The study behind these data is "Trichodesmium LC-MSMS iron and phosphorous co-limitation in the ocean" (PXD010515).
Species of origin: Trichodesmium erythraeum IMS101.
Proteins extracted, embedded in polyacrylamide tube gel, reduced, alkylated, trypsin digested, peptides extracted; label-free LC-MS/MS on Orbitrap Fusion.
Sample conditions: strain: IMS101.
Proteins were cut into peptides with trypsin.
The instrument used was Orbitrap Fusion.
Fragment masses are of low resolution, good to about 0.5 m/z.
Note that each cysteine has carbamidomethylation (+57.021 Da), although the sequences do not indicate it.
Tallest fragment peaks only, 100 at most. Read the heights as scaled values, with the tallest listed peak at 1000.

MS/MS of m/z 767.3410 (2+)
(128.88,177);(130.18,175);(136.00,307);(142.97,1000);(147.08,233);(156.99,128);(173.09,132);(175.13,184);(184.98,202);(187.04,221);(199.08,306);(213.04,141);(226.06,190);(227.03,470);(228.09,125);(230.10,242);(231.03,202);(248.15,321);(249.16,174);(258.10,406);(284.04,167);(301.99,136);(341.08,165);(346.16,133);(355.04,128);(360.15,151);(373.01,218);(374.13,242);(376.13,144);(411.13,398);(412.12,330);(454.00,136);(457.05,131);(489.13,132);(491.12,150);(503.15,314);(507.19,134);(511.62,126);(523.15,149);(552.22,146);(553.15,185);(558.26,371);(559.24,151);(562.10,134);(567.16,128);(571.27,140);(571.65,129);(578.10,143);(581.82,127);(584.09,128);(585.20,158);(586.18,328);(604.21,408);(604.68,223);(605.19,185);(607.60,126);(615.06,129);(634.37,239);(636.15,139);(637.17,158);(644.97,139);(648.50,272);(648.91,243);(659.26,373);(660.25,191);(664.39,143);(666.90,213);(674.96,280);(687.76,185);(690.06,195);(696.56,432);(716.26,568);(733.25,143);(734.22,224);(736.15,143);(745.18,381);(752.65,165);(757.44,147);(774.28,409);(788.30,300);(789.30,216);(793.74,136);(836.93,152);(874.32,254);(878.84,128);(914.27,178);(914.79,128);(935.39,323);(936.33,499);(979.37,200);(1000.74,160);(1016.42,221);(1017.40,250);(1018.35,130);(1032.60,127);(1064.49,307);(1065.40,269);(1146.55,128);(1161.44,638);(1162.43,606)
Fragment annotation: {"147.08": "y1+ +K", "248.15": "y2+ +T", "411.13": "y3+ +Y", "558.26": "y4+ +F", "659.26": "y5+ +T", "788.30": "y6+ +E", "935.39": "y7+ +F", "1064.49": "y8+ +E", "1161.44": "y9+ +P", "696.56": "y11++ +DD", "142.97": "b2+ +AA", "258.10": "b3+ +D", "373.01": "b4+ +D", "355.04": "b4-H2O+", "230.10": "a3+ or y2-H2O+", "136.00": "imm Y", "559.24": "y4+ isotope", "660.25": "y5+ isotope"}
Top candidate: AADDPEFETFYTK, probability 0.99
Mods: none; Intensity explained: 28%; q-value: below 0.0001; From protein: Photosystem II D2 protein (psbD, Q116J3); Species: Trichodesmium erythraeum; Order not fixed by the main ion series: none